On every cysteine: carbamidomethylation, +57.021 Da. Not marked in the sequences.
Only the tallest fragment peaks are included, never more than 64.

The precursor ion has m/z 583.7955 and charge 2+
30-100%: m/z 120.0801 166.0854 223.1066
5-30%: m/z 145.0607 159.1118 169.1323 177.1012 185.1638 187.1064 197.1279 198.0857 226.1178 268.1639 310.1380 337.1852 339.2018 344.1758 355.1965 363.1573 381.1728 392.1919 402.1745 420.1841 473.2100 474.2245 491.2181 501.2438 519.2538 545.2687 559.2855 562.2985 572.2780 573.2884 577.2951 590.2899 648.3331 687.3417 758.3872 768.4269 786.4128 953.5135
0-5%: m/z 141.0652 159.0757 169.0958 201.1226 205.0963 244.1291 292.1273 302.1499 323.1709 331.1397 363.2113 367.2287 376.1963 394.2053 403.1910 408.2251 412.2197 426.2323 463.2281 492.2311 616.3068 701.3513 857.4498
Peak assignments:
166.09 y1 +F
223.11 y2 +G
310.14 y3 +S
381.17 y4 +A
577.30 y6 +PV
648.33 y7 +A
187.11 b2 +VS
244.13 b3 +G
519.25 b6 +FGA
590.29 b7 +A
687.34 b8 +P
786.41 b9 +V
857.45 b10 +A
205.10 y2-H2O
292.13 y3-H2O
559.29 y6-H2O
701.35 y8-H2O
169.10 b2-H2O
226.12 b3-H2O
501.24 b6-H2O
572.28 b7-H2O
159.11 a2
562.30 a7
141.07 internal AS-H2O
145.06 internal SG
159.08 internal AS
169.13 internal PV-CO
197.13 internal PV
268.16 internal APV
339.20 internal AAPV
355.20 internal PVAS
412.22 internal PVASG
120.08 imm. F
Possible peptides:
  VSGFGAAPVASGF: 0.99
Modified residues: none | Molecular formula: C54H79N13O16 | Error: -0.3 ppm | Explained intensity: 69% | Cleavages seen: 9 of 12 | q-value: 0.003 | Source protein: Guanyl-specific ribonuclease pgl-3 (pgl-3, G5EBV6) | Species: Caenorhabditis elegans | Measured neutral mass: 1165.576 Da

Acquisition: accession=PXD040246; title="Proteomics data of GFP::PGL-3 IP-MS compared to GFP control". Taxonomy: Caenorhabditis elegans. Sample conditions: material: embryos; treatment: heat stress (26 °C); extract: GFP-Trap immunoprecipitation. Proteins were digested with trypsin. The spectra come from Orbitrap Exploris 480, and fragmentation was by HCD.